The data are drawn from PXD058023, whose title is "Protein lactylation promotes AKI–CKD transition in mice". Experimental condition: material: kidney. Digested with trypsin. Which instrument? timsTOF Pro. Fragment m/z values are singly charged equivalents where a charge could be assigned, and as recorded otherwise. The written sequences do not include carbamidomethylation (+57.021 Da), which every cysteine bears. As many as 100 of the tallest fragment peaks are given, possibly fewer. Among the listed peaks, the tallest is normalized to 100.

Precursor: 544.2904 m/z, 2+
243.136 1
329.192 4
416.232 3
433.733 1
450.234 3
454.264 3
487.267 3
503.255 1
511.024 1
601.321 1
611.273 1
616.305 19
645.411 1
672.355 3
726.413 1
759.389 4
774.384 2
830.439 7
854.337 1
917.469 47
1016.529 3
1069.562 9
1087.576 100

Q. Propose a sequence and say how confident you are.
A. AVSK[hydroxyisobutyryl]EASGPR [very likely]

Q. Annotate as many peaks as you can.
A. 329.192 -> y3+, 450.234 -> y8-H2O++, 454.264 -> b4-H2O+, 487.267 -> y5+, 601.321 -> b5+, 616.305 -> y6+, 672.355 -> b6+, 759.389 -> b7+, 830.439 -> y7+, 917.469 -> y8+, 1016.529 -> y9+, 1087.576 -> precursor+

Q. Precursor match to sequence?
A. The theoretical value, m/z 544.2907, yields a relative error of -0.6 ppm.